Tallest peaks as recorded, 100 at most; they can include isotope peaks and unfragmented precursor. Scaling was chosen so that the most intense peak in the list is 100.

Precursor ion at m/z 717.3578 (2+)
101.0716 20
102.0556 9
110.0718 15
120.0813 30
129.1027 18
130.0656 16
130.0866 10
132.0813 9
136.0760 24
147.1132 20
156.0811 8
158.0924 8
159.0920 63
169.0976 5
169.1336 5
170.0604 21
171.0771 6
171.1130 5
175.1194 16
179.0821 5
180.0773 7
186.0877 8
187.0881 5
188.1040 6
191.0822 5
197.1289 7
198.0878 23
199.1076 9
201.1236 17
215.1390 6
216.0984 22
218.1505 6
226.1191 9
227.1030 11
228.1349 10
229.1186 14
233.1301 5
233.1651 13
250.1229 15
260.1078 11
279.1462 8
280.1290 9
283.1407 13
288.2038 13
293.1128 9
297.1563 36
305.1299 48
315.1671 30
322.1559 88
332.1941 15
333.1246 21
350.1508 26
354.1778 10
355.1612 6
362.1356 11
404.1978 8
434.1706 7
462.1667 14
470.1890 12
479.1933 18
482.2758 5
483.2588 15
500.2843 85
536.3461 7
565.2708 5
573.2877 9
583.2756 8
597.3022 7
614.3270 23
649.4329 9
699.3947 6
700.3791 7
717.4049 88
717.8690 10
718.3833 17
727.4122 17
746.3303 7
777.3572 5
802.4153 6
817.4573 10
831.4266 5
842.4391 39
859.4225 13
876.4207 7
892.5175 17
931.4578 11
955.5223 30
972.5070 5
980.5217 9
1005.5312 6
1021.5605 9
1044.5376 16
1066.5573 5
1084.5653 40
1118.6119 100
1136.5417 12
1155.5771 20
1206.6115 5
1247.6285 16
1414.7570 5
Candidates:
- WYEIDLNPANAK: 0.99
Mods: none
Monoisotopic mass: 1432.6987 Da
Mass error: +1.7 ppm
Backbone bonds with an ion: 10 of 11
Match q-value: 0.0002
From protein: Nucleoid-associated protein Lsr2 (lsr3, A0ABY3Z489)
Residues whose order the peaks leave open: P8-A9
Identified fragments: Imm-E 102.0556; y1-H2O 129.1027; y1-NH3 130.0866; Imm-Y 136.0760; y1 147.1132; Imm-W 159.0920; y2-NH3 201.1236; y2 218.1505; int NPA 283.1407; y3-NH3 315.1671; a2 322.1559; y3 332.1941; b2 350.1508; int PANA 354.1778; b3 479.1933; y5-NH3 483.2588; y5 500.2843; y6-NH3 597.3022; y6 614.3270; y7 727.4122; y8 842.4391; y9 955.5223; y10-H2O 1066.5573; y10 1084.5653; y11 1247.6285

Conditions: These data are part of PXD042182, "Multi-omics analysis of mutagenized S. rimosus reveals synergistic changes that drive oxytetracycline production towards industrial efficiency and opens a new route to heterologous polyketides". In terms of species, the sample is from Streptomyces rimosus subsp. rimosus. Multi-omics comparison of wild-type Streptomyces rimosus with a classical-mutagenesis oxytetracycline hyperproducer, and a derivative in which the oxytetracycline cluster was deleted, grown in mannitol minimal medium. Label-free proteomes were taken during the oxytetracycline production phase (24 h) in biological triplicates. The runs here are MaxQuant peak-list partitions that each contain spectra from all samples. Peptides were produced with trypsin as the protease. The instrument used was Q Exactive HF. Multiply charged fragments may be listed at their singly charged m/z, since the data were charge-deconvoluted.